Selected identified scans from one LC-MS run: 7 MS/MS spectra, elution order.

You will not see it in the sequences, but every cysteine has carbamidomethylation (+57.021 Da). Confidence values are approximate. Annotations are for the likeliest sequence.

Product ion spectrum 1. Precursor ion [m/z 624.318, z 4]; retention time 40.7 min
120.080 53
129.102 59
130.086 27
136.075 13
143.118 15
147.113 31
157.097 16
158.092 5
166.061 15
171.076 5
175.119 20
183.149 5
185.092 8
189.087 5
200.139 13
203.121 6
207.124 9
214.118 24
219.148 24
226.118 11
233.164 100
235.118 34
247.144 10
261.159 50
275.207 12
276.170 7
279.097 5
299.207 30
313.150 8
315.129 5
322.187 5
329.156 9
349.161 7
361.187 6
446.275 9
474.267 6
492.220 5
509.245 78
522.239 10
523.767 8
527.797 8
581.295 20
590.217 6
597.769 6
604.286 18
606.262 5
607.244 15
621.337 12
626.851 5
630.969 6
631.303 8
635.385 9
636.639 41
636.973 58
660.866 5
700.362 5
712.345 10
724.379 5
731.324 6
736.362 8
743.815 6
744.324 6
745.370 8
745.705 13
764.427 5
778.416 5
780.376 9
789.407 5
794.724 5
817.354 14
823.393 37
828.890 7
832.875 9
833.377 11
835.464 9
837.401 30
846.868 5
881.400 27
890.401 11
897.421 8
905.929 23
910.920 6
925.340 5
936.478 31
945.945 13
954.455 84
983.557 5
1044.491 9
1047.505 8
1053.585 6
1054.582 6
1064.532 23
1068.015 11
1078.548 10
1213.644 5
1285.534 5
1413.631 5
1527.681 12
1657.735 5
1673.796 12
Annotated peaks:
| m/z | ion |
|---|---|
| 120.08 | immonium F |
| 129.10 | y1-H2O |
| 130.09 | y1-NH3 |
| 136.08 | immonium Y |
| 147.11 | y1 |
| 214.12 | int. VGG |
| 233.16 | a2 |
| 261.16 | b2 |
| 275.21 | y2 |
| 349.16 | int. PHN |
| 361.19 | int. FVGG |
| 446.28 | a5 |
| 474.27 | b5 |
| 604.29 | y14(3+) |
| 636.64 | y15(3+) |
| 636.97 | y15(3+) iso1 |
| 700.36 | y11(2+) |
| 712.35 | y18(3+) |
| 745.37 | y19(3+) |
| 745.71 | y19(3+) iso1 |
| 780.38 | y12(2+) |
| 828.89 | y13-NH3(2+) |
| 837.40 | y13(2+) |
| 897.42 | y14-NH3(2+) |
| 905.93 | y14(2+) |
| 945.95 | y15-NH3(2+) |
| 954.46 | y15(2+) |
| 983.56 | y7 |
| 1068.02 | y18(2+) |
| 1213.64 | y9 |
| 1673.80 | y13 |
ID: IFVGGIPHNCGETELREYFKK (confidence 0.99)
Species: Homo sapiens

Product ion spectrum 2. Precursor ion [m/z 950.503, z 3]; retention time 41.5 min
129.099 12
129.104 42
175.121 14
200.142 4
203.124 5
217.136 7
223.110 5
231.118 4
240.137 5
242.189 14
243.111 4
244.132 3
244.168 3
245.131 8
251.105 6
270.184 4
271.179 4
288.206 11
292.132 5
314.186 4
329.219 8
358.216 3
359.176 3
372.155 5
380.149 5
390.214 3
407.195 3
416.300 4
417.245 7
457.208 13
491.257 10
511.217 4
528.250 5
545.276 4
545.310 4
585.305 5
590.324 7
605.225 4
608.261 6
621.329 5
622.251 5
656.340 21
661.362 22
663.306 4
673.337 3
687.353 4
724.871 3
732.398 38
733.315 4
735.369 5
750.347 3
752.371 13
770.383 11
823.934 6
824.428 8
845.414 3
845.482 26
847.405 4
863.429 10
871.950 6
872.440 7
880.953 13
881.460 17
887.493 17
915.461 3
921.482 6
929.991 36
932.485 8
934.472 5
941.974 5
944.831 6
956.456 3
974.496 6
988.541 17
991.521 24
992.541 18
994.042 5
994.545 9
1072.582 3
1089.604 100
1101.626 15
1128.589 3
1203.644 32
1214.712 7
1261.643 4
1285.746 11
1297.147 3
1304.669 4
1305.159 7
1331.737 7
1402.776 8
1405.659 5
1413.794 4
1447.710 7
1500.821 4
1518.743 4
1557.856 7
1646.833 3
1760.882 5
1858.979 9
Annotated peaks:
| m/z | ion |
|---|---|
| 175.12 | y1 |
| 242.19 | b2 |
| 329.22 | b3 |
| 359.18 | b6-H2O(2+) |
| 390.21 | y3 |
| 457.21 | int. PPFD |
| 491.26 | y4 |
| 545.31 | y10(2+) |
| 590.32 | y5 |
| 621.33 | b5 |
| 656.34 | int. PPFDAK |
| 661.36 | y6 |
| 732.40 | y7 |
| 735.37 | b6 |
| 823.93 | b14(2+) |
| 824.43 | y15-NH3(2+) |
| 845.41 | b7-H2O |
| 845.48 | y8 |
| 863.43 | b7 |
| 871.95 | b15-H2O(2+) |
| 872.44 | b15-NH3(2+) |
| 880.95 | b15(2+) |
| 881.46 | y16(2+) |
| 921.48 | y17-NH3(2+) |
| 929.99 | y17(2+) |
| 944.83 | parent-NH3(3+) |
| 974.50 | b8-NH3 |
| 991.52 | b8 |
| 992.54 | y9 |
| 994.04 | y18(2+) |
| 994.55 | y18(2+) iso1 |
| 1072.58 | y10-NH3 |
| 1089.60 | y10 |
| 1203.64 | y11 |
| 1304.67 | y23(2+) |
| 1331.74 | y12 |
| 1402.78 | y13 |
| 1447.71 | b12 |
| 1518.74 | b13 |
| 1646.83 | b14 |
| 1760.88 | b15 |
| 1858.98 | y17 |
ID: LKSYENQKPPFDAKNPFLAAVTTNR (confidence 0.99)
Species: Homo sapiens

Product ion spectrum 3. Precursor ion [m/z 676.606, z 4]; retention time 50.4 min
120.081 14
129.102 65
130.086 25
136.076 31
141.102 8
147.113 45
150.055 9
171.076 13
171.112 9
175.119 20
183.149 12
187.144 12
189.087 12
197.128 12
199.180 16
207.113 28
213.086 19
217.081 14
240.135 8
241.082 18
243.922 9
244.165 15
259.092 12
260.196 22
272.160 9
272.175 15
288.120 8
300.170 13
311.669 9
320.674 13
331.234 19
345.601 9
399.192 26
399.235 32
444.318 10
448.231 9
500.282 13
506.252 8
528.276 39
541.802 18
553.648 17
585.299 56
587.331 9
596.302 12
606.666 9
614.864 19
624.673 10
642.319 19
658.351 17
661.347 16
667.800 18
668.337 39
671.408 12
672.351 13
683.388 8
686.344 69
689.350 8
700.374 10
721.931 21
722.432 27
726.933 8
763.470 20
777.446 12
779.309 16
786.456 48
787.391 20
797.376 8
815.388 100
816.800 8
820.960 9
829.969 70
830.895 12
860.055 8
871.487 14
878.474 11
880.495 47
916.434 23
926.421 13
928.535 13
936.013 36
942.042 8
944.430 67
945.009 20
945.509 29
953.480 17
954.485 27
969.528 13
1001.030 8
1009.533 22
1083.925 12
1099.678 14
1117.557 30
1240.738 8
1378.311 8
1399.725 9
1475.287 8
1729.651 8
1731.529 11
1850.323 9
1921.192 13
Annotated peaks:
| m/z | ion |
|---|---|
| 129.10 | y1-H2O |
| 130.09 | y1-NH3 |
| 147.11 | y1 |
| 171.08 | int. TS-H2O |
| 189.09 | int. TS |
| 217.08 | int. SE |
| 241.08 | int. EE-H2O |
| 259.09 | int. EE |
| 260.20 | y2 |
| 288.12 | int. EGT |
| 331.23 | y3 |
| 399.19 | b7-H2O(2+) |
| 399.24 | b3 |
| 444.32 | y4 |
| 500.28 | a4 |
| 528.28 | b4 |
| 553.65 | y14(3+) |
| 585.30 | b5 |
| 587.33 | y15(3+) |
| 614.86 | y10(2+) |
| 658.35 | a6 |
| 668.34 | b6-H2O |
| 671.41 | y11(2+) |
| 672.35 | parent-NH3(4+) |
| 686.34 | b6 |
| 721.93 | y12(2+) |
| 722.43 | y12(2+) iso1 |
| 777.45 | y13-H2O(2+) |
| 786.46 | y13(2+) |
| 787.39 | a7 |
| 797.38 | b7-H2O |
| 815.39 | b7 |
| 820.96 | y14-H2O(2+) |
| 829.97 | y14(2+) |
| 871.49 | y15-H2O(2+) |
| 880.50 | y15(2+) |
| 916.43 | a8 |
| 926.42 | b8-H2O |
| 936.01 | y16-H2O(2+) |
| 944.43 | b8 |
| 945.01 | y16(2+) |
| 945.51 | y16(2+) iso1 |
| 1001.03 | y17-NH3(2+) |
| 1009.53 | y17(2+) |
| 1099.68 | y9 |
ID: RLEEGTEETSETLEKLREELAIK (confidence 0.99)
Species: Homo sapiens

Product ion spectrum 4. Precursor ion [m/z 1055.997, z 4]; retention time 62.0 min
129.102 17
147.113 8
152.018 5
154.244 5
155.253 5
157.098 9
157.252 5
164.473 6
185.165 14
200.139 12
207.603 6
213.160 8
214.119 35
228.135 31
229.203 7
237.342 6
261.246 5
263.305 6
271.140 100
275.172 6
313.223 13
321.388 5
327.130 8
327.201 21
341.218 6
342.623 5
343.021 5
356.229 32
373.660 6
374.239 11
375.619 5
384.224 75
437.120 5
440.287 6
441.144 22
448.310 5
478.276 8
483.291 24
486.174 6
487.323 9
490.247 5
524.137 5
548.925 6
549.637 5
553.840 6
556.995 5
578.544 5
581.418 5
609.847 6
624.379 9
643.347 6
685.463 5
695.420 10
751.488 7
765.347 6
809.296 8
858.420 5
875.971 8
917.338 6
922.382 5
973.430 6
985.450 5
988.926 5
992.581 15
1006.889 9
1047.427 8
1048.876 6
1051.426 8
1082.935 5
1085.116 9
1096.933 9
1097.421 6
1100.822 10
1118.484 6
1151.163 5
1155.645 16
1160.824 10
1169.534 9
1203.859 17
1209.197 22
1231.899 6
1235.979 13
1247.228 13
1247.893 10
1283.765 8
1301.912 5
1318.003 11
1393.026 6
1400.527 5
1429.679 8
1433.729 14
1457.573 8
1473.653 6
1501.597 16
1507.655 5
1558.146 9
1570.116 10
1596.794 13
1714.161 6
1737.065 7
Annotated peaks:
| m/z | ion |
|---|---|
| 129.10 | a1 |
| 147.11 | y1 |
| 157.10 | b1 |
| 214.12 | b2 |
| 228.14 | int. GGI |
| 271.14 | b3 |
| 275.17 | y2 |
| 327.13 | int. PND |
| 327.20 | int. GGIV |
| 341.22 | int. LVQ |
| 356.23 | y3-H2O |
| 374.24 | y3 |
| 384.22 | b4 |
| 478.28 | int. HLVQ |
| 483.29 | b5 |
| 487.32 | y4 |
| 624.38 | y5 |
| 695.42 | y6 |
| 858.42 | y14-H2O(2+) |
| 985.45 | y24(3+) |
| 992.58 | y9 |
| 1155.65 | y10 |
| 1209.20 | y30(3+) |
| 1433.73 | y12 |
| 1596.79 | y13 |
ID: (+43.01)-LGGIVLPNDGQCHLENNMYTMSHYYDYPSIAHLVQK (confidence 0.90)
Species: Homo sapiens

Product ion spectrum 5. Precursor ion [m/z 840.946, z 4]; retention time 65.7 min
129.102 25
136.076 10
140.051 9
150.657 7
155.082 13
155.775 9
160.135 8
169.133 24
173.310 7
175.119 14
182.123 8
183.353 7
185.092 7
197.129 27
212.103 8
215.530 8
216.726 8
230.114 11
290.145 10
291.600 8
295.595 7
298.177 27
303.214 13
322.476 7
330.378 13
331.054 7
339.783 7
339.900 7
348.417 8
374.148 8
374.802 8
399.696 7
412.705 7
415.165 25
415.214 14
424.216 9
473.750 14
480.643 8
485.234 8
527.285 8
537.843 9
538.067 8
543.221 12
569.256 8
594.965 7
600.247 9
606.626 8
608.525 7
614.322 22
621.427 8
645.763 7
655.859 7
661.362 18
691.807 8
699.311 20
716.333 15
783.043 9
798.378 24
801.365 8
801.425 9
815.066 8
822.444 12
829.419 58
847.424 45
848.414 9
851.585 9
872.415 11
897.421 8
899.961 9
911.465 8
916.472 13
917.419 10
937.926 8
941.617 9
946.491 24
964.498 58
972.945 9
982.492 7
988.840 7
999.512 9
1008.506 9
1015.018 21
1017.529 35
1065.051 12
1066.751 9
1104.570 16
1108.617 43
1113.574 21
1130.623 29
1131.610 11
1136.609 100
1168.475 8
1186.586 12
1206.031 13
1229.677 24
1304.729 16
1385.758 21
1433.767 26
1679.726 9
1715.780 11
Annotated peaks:
| m/z | ion |
|---|---|
| 129.10 | y1-H2O |
| 136.08 | immonium Y |
| 155.08 | int. PG |
| 169.13 | int. PV-CO |
| 197.13 | int. PV |
| 298.18 | int. PVT |
| 303.21 | y2 |
| 415.17 | int. PGME |
| 415.21 | b7(2+) |
| 424.22 | y8(2+) |
| 473.75 | y9(2+) |
| 543.22 | int. PGMEGA |
| 661.36 | y6 |
| 699.31 | b6-NH3 |
| 716.33 | b6 |
| 801.43 | a7 |
| 829.42 | b7 |
| 847.42 | y8 |
| 946.49 | y9 |
| 964.50 | y20(2+) |
| 999.51 | y10-H2O |
| 1008.51 | b20-NH3(2+) |
| 1015.02 | y21(2+) |
| 1017.53 | y10 |
| 1104.57 | y23-NH3(2+) |
| 1108.62 | a10 |
| 1113.57 | y11-NH3 |
| 1130.62 | y11 |
| 1136.61 | b10 |
| 1229.68 | y12 |
| 1385.76 | y14 |
| 1433.77 | b13 |
ID: (-17.03)-QGLYDRLPPLPVTPGMEGAGVVIAVGEGVSDRK (confidence 0.90)
Species: Homo sapiens

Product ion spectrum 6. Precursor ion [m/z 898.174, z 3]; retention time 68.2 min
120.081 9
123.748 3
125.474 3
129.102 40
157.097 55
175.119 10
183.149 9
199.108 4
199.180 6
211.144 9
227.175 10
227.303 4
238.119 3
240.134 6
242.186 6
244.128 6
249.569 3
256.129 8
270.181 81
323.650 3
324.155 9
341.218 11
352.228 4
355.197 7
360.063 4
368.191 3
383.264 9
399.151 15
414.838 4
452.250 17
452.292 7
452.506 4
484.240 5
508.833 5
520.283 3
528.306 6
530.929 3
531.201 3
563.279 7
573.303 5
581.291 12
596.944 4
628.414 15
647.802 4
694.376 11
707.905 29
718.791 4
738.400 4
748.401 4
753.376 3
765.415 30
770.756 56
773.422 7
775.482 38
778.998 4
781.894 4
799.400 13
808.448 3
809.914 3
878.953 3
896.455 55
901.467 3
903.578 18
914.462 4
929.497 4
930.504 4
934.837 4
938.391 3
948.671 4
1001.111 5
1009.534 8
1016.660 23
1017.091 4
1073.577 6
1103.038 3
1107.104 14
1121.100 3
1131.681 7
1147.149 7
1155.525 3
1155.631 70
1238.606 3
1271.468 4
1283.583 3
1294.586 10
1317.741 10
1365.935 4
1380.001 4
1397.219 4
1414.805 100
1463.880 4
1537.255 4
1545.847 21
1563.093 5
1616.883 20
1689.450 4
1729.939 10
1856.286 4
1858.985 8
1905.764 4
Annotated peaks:
| m/z | ion |
|---|---|
| 120.08 | immonium F |
| 129.10 | a1 |
| 157.10 | b1 |
| 175.12 | y1 |
| 183.15 | int. LP-CO |
| 199.18 | int. IL-CO |
| 211.14 | int. LP |
| 227.18 | int. IL |
| 242.19 | a2 |
| 270.18 | b2 |
| 324.16 | int. PPE |
| 341.22 | int. NLI |
| 355.20 | int. PEK |
| 383.26 | b3 |
| 399.15 | int. PGED |
| 452.25 | int. PPEK |
| 452.29 | y7(2+) |
| 484.24 | int. PEKE |
| 508.83 | y8(2+) |
| 581.29 | int. PPEKE |
| 628.41 | y5 |
| 694.38 | int. PPEKEL |
| 707.91 | y12(2+) |
| 770.76 | y20(3+) |
| 773.42 | y13(2+) |
| 775.48 | y6 |
| 808.45 | y21(3+) |
| 903.58 | y7 |
| 1016.66 | y8 |
| 1107.10 | y19(2+) |
| 1131.68 | y9 |
| 1155.63 | y20(2+) |
| 1317.74 | y11 |
| 1414.81 | y12 |
| 1545.85 | y13 |
| 1616.88 | y14 |
ID: (+43.01)-IILPPEKELAMPGEDLKFNLILR (confidence 0.99)
Species: Homo sapiens

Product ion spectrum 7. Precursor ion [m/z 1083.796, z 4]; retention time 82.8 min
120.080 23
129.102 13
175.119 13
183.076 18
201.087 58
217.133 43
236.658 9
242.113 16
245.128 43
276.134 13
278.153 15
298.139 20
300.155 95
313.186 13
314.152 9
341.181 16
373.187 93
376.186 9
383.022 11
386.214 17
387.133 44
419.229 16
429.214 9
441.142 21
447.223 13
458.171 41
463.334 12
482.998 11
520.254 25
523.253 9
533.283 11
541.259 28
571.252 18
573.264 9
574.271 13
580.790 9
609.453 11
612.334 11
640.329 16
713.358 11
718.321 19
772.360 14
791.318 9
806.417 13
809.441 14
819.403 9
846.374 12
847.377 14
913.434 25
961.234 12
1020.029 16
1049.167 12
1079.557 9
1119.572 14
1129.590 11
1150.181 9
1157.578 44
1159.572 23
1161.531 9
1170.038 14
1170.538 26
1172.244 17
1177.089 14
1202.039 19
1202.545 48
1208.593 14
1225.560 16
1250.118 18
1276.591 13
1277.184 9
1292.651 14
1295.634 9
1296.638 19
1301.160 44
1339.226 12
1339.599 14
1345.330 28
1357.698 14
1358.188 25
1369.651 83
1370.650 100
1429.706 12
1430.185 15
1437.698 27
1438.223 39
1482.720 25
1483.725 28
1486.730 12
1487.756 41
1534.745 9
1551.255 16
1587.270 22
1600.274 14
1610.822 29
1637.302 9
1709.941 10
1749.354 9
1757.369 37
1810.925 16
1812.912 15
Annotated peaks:
| m/z | ion |
|---|---|
| 120.08 | immonium F |
| 175.12 | y1 |
| 183.08 | b2-H2O |
| 201.09 | b2 |
| 242.11 | int. PGS |
| 300.16 | b3 |
| 341.18 | int. PGSV |
| 373.19 | int. PFQ |
| 386.21 | y3 |
| 419.23 | a4 |
| 429.21 | b4-H2O |
| 447.22 | b4 |
| 520.25 | int. FPFQ |
| 533.28 | y4 |
| 541.26 | int. PGSVAE |
| 819.40 | b7 |
| 1020.03 | y17(2+) |
| 1119.57 | y19(2+) |
| 1157.58 | y9 |
| 1159.57 | b11 |
| 1177.09 | y20(2+) |
| 1292.65 | y22-NH3(2+) |
| 1301.16 | y22(2+) |
| 1357.70 | y23(2+) |
| 1369.65 | y11 |
| 1370.65 | y11 iso1 |
| 1437.70 | y24(2+) |
| 1482.72 | y12 |
| 1483.73 | y12 iso1 |
| 1587.27 | y27(2+) |
| 1610.82 | y13 |
| 1757.37 | y31(2+) |
| 1810.93 | y15 |
| 1812.91 | y32-NH3(2+) |
ID: EAVFPFQPGSVAEVCITFDQAN(+0.98)LTVKLPDGYEFKFPNR (confidence 0.85); alternatively EAVFPFQPGSVAEVCITFDQ(+0.98)ANLTVKLPDGYEFKFPNR (confidence 0.05)
Too few site-determining ions to place the modification firmly.
Species: Homo sapiens

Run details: organism=Homo sapiens. The sample: clinical group: histologically normal; time: fetal; material: testis; extract: basic reversed-phase peptide fractionation; method: basic reversed-phase fractionation, LTQ Orbitrap Elite; fraction: 01. Peptides were generated by digestion with trypsin. Method used for fragmentation: HCD.